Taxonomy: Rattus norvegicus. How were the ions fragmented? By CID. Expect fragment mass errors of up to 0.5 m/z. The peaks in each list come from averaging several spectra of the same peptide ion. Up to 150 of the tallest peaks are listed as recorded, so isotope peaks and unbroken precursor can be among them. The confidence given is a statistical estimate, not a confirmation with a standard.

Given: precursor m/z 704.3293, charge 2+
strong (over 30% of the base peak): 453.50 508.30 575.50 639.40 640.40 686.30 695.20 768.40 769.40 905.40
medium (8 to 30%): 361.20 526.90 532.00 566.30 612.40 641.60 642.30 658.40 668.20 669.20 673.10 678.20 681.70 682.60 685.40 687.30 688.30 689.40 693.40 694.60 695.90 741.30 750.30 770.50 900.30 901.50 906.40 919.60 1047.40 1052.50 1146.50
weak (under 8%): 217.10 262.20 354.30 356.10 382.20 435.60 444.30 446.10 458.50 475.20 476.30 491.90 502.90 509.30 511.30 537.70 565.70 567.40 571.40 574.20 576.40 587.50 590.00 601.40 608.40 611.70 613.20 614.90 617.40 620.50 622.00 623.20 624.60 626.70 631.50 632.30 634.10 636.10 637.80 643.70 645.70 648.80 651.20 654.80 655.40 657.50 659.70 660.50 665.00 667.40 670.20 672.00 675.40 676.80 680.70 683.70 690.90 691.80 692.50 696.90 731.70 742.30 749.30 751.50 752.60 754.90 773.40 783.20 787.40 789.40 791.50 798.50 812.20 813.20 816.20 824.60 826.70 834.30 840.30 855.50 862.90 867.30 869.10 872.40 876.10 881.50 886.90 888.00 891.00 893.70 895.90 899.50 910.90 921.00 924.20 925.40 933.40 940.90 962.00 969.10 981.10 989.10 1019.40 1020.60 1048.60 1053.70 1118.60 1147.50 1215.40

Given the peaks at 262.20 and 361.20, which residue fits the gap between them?
The gap is 99.00, which matches valine (V), residue mass 99.07.

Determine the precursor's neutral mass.
1406.644 Da, where the mass equals 2 times (m/z − 1.00728).

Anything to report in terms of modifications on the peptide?
Yes, this peptide has cyclisation to pyroglutamate on Q1.

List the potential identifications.
Q[Gln->pyro-Glu]FPFHEMFVSR
Confidence: 99%
Other contenders: none in contention

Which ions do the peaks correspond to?
262.20 y2, 356.10 b3, 361.20 y3, 453.50 y7^2, 475.20 a4, 508.30 y4, 509.30 y4 M+1, 526.90 y8^2, 575.50 y9^2, 639.40 y5, 695.20 precursor-H2O^2, 741.30 a6, 750.30 y6-H2O, 768.40 y6, 900.30 b7, 905.40 y7, 906.40 y7 M+1, 1047.40 b8, 1048.60 b8 M+1, 1052.50 y8, 1053.70 y8 M+1, 1146.50 b9, 1147.50 b9 M+1